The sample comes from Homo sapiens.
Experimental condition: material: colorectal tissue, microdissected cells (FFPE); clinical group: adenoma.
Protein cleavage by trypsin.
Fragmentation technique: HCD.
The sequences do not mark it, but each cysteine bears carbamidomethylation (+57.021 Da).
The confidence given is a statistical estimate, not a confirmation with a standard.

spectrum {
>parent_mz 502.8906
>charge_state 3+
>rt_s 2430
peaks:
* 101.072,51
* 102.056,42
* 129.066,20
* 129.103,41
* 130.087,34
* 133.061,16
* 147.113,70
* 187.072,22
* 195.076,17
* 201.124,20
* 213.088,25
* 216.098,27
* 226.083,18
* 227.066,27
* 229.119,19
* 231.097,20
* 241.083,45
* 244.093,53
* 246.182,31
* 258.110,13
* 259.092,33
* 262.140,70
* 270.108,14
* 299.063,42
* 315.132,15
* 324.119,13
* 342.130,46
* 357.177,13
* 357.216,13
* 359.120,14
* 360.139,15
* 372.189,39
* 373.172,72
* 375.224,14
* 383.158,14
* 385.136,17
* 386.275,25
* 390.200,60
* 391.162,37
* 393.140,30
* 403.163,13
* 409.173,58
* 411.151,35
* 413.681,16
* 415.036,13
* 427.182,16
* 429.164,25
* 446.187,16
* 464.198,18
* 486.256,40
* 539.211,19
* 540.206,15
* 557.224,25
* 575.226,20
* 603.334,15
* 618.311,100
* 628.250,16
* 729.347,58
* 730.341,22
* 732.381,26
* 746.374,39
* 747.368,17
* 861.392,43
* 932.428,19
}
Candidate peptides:
* EETSQADQDIQDK, probability 99%
Bonds covered: 9 of 12; Species: Homo sapiens; Precursor neutral mass: 1505.650 Da; Order not shown by the fragments: S4-Q5, D9-I10
Peak labels: 147.113 (y1+ +K); 262.140 (y2+ +D); 390.200 (y3+ +Q); 618.311 (y5+ +DI); 746.374 (y6+ +Q); 861.392 (y7+ +D); 932.428 (y8+ +A); 259.092 (b2+ +EE); 360.139 (b3+ +T); 575.226 (b5+ +SQ); 129.103 (y1-H2O+); 130.087 (y1-NH3+); 372.189 (y3-H2O+); 373.172 (y3-NH3+); 486.256 (y4-NH3+); 729.347 (y6-NH3+); 241.083 (b2-H2O+); 342.130 (b3-H2O+); 429.164 (b4-H2O+); 557.224 (b5-H2O+); 628.250 (b6-H2O+); 102.056 (a1+); 231.097 (a2+); 187.072 (internal-AD); 201.124 (internal-DI-CO); 216.098 (internal-SQ); 229.119 (internal-DI); 244.093 (internal-DQ); 315.132 (internal-QAD); 357.177 (internal-QDI); 359.120 (internal-DQD); 446.187 (internal-ETSQ); 101.072 (imm Q)